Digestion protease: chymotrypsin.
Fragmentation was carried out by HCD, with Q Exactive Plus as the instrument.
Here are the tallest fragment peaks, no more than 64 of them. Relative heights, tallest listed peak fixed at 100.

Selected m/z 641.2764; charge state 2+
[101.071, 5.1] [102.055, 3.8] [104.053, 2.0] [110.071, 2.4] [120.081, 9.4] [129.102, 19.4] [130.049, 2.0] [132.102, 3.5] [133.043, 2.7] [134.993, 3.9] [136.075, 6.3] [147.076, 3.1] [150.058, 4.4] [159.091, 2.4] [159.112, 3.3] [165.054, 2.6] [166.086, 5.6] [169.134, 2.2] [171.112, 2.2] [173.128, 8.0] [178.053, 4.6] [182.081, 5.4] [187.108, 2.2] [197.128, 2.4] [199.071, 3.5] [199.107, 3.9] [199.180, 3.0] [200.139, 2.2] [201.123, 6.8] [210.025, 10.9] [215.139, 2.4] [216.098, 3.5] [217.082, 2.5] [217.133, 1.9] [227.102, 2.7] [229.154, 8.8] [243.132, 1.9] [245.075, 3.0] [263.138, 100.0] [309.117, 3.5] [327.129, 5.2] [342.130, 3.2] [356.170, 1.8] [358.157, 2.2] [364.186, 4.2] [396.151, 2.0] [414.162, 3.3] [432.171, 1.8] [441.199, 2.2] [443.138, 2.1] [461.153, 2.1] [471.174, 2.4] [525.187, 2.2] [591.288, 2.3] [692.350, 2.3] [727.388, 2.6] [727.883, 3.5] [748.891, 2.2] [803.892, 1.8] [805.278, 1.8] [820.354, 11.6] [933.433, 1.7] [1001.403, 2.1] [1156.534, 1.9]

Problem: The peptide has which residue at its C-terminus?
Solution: It is phenylalanine (F).

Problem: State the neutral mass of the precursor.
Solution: 1280.538 Da, calculated as (m/z − 1.00728) × 2.

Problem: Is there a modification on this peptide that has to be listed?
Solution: Modifications to report: none.

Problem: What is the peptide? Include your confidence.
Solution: ESQSEDELTPF
Confidence: firm

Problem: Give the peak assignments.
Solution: y2 (263.138), imm F (120.081), y1 (166.086), b3-H2O (327.129), imm Q (101.071), y3 (364.186), internal TP (199.107), a1 (102.055), internal SQ (216.098), b2-H2O (199.071), b4-H2O (414.162), internal ED (245.075), b2 (217.082), internal LT (215.139), internal LT-H2O (197.128), internal TP-CO (171.112), b9-H2O (1001.403), internal SEDE (461.153), internal EL (243.132), b4 (432.171), b7 (805.278)

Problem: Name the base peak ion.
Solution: The signal at m/z 263.138 is annotated y2: the last 2 residues (PF), charge 1+.

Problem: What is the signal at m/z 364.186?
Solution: Peak at m/z 364.186, assigned y3: the last 3 residues (TPF), charge 1+.

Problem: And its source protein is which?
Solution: X-ray repair cross-complementing protein 6 (XRCC6, P12956), residues 50 to 60.

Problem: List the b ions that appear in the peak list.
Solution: b2, b4 and b7.